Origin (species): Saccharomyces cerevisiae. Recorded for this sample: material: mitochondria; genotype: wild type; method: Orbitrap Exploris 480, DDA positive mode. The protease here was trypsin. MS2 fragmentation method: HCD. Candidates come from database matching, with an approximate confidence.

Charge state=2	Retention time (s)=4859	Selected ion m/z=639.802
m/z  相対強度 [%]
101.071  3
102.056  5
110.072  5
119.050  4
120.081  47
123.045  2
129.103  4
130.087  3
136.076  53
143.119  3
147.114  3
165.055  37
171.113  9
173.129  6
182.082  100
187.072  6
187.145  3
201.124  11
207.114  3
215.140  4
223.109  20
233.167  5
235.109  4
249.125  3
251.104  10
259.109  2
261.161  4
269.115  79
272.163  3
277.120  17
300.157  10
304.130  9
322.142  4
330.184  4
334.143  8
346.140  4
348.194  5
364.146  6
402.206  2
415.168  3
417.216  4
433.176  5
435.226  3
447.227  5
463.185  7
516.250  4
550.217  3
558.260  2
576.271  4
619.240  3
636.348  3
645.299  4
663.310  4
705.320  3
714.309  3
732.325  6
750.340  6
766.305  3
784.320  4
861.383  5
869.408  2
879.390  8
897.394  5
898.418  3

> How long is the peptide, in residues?
The peptide has 11 residues.

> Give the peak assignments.
102.056 = imm(E), 120.081 = imm(F), 136.076 = imm(Y), 143.119 = a2, 171.113 = b2, 173.129 = LS-CO internal, 182.082 = y1, 187.072 = GE internal, 201.124 = LS internal, 207.114 = SF-CO internal, 233.167 = FL-CO internal, 235.109 = SF internal, 249.125 = EF-CO internal, 251.104 = y2-H2O, 259.109 = EF-H2O internal, 261.161 = FL internal, 269.115 = y2, 272.163 = a3, 277.120 = EF internal, 300.157 = b3, 304.130 = SSF-H2O internal, 322.142 = SSF internal, 330.184 = SFL-H2O internal, 334.143 = GEF internal, 348.194 = SFL internal, 435.226 = SSFL internal, 447.227 = b4, 463.185 = GEFE internal, 558.260 = b5-H2O, 576.271 = b5, 645.299 = b6-H2O, 663.310 = b6, 732.325 = b7-H2O, 750.340 = b7, 869.408 = a8, 879.390 = b8-H2O, 897.394 = b8

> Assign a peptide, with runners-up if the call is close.
IGEFESSFLSY
Probability: 0.99